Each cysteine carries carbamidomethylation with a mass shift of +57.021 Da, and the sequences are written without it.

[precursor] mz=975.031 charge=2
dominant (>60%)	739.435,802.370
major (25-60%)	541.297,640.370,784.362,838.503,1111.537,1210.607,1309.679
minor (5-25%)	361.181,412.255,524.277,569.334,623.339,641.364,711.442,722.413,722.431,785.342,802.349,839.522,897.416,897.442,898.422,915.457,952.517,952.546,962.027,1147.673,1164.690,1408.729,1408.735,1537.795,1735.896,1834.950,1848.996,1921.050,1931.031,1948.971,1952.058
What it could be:
1. ANILEVVVN(-17.03)VIPNTEGER, probability 50%
Precursor neutral mass: 1948.047 Da
Fragment assignments:
- 361.181: y3
- 802.370: y7
- 915.457: y8
- 1111.537: y10
- 1210.607: y11
- 1309.679: y12
- 1408.735: y13
- 1537.795: y14
- 412.255: b4
- 541.297: b5
- 640.370: b6
- 739.435: b7
- 838.503: b8
- 1147.673: b11
- 784.362: y7-H2O
- 785.342: y7-NH3
- 897.442: y8-H2O
- 898.422: y8-NH3
- 524.277: b5-NH3
- 623.339: b6-NH3
- 722.413: b7-NH3
- 711.442: a7

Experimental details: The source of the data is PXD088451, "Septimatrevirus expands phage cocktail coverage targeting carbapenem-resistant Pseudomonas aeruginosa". The digesting enzyme was trypsin. Note that the instrument was timsTOF HT.